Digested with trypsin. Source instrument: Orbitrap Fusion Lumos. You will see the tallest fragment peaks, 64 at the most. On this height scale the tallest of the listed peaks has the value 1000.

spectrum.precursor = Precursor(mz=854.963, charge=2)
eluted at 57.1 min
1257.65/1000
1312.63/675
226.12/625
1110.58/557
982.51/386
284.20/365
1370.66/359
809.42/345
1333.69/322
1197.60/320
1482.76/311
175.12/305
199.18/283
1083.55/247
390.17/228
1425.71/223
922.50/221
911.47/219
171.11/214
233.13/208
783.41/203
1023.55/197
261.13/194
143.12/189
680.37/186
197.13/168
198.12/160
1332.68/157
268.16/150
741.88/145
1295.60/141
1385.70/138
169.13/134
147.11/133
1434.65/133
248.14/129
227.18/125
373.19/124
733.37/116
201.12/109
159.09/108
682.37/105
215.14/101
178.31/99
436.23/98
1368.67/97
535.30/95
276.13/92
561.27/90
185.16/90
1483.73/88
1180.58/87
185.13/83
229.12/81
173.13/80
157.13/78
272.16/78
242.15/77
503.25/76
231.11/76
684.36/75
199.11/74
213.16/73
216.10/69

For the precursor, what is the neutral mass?
Subtract 1.00728 from the m/z and multiply the result by 2: 1707.911 Da.

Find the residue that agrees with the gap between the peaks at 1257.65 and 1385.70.
The match is glutamine (Q): gap 128.05, residue mass 128.06.

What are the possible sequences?
1. LIPQFSTIEYTLQR: fairly high

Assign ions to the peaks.
175.12	y1
680.37	y5
809.42	y6
922.50	y7
1023.55	y8
1110.58	y9
1257.65	y10
1385.70	y11
1482.76	y12
741.88	y12(2+)
227.18	b2
1368.67	y11-17
684.36	y11-18(2+)
733.37	y12-17(2+)
199.18	a2
373.19	PQF internal

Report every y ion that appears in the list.
y1, y5, y6, y7, y8, y9, y10, y11 and y12.